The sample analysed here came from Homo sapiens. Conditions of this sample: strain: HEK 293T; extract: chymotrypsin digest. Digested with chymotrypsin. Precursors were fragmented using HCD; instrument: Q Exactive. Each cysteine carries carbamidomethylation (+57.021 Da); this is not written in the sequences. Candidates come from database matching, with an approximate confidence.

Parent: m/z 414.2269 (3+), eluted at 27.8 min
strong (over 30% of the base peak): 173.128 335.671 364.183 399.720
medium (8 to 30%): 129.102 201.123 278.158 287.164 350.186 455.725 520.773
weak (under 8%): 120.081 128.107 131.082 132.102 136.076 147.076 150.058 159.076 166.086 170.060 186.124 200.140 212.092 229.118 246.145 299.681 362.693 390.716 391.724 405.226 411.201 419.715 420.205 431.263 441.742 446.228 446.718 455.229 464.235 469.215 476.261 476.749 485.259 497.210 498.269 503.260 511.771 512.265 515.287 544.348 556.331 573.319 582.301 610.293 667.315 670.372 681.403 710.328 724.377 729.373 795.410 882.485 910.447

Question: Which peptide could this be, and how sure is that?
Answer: {"SLASSNHLGKNL": "99%"}

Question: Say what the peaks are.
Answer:
* 132.102 = y1
* 173.128 = a2
* 201.123 = b2
* 229.118 = y2-NH3
* 246.145 = y2
* 431.263 = y4
* 441.742 = y8 2+
* 446.228 = b5
* 476.261 = y9-H2O 2+
* 476.749 = y9-NH3 2+
* 485.259 = y9 2+
* 498.269 = b10 2+
* 511.771 = y10-H2O 2+
* 512.265 = y10-NH3 2+
* 520.773 = y10 2+
* 544.348 = y5
* 681.403 = y6
* 882.485 = y8